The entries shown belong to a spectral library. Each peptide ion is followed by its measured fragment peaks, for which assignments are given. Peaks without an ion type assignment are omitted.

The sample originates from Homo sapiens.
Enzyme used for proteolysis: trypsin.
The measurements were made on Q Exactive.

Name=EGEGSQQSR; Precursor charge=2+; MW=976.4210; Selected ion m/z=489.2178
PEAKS
101.072; 27.6 <imm. Q>
102.055; 97.6 <a1>
158.092; 34.1 <y1-17>
169.061; 76.4 <b2-18>
187.071; 62.6 <b2>
262.151; 71.2 <y2>
390.209; 31.6 <y3>
480.704; 25.0 <precursor-17^2>
518.267; 44.0 <y4>
605.300; 27.1 <y5>
662.320; 100.0 <y6>
END
Est. probability: 99%

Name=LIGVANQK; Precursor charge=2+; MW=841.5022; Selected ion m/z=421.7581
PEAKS
101.071; 8.6 <imm. Q>
157.097; 8.8 <int. GV>
186.087; 5.2 <int. AN>
199.178; 100.0 <a2>
227.175; 13.3 <b2>
228.134; 6.7 <int. GVA>
243.108; 6.0 <int. NQ>
257.160; 6.1 <y2-18>
258.144; 16.5 <y2-17>
275.171; 10.3 <y2>
342.176; 4.4 <int. GVAN>
372.188; 7.3 <y3-17>
389.214; 10.2 <y3>
443.223; 4.7 <y4-17>
460.250; 18.7 <y4>
559.316; 4.4 <y5>
599.313; 4.8 <y6-17>
616.335; 58.6 <y6>
729.425; 7.7 <y7>
END
Est. probability: 99%

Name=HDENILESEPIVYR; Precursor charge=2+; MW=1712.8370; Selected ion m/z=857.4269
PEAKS
110.072; 100.0 <imm. H>
136.076; 27.9 <imm. Y>
175.119; 19.3 <y1>
253.093; 68.0 <b2>
364.124; 11.5 <b3-18>
382.135; 7.7 <b3>
420.227; 10.8 <y3-17>
496.178; 12.1 <b4>
581.267; 25.0 <a5>
609.260; 22.7 <b5>
647.382; 24.6 <y5>
722.335; 9.8 <b6>
848.913; 14.9 <precursor-17^2>
863.455; 23.7 <y7>
992.496; 21.8 <y8>
1105.590; 41.1 <y9>
1218.675; 11.1 <y10>
1332.707; 12.1 <y11>
1461.736; 8.1 <y12>
1576.782; 14.8 <y13>
END
Est. probability: 99%